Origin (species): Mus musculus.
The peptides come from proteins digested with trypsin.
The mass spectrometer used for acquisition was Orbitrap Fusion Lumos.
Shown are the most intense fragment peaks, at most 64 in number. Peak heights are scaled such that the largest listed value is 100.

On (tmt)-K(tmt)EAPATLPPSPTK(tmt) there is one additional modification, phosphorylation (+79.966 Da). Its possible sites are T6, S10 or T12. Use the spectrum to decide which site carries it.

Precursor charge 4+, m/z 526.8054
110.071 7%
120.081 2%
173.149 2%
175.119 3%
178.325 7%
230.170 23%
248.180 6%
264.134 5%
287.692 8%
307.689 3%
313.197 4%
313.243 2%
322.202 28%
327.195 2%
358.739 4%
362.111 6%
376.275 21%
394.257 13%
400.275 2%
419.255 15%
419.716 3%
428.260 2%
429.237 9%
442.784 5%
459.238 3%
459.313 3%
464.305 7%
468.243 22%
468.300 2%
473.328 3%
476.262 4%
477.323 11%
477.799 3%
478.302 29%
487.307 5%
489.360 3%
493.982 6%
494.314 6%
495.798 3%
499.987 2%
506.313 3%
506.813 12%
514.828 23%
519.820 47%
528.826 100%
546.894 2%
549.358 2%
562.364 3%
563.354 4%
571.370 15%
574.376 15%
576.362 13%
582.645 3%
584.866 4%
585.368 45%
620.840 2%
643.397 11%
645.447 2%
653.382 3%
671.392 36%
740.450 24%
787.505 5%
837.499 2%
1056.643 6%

The modification resides on S10; written in full, (tmt)-K(tmt)EAPATLPPS(ph)PTK(tmt). When tested against y3++ at 287.692, y2 at 477.323 and y3 at 574.376, the placement at S10 holds and the placement at T12 does not. A modification at S10 accounts for y6++ at 468.243, b6++ at 528.826 and b7++ at 585.368, whereas one at T6 does not.

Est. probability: 0.99
What each peak is: 230.170 tag ion | 287.692 y3++ | 322.202 y4-H3PO4++ | 358.739 b2++ | 362.111 PPS(ph) internal | 376.275 y1 | 394.257 b3++ | 419.255 y6-H3PO4++ | 419.716 y5++ | 442.784 b4++ | 459.238 y6-H2O++ | 459.313 y2-H2O | 468.243 y6++ | 477.323 y2 | 478.302 b5++ | 519.820 b6-H2O++ | 528.826 b6++ | 574.376 y3 | 576.362 b7-H2O++ | 585.368 b7++ | 643.397 y4-H3PO4 | 740.450 y5-H3PO4 | 787.505 b3 | 837.499 y6-H3PO4 | 1056.643 b6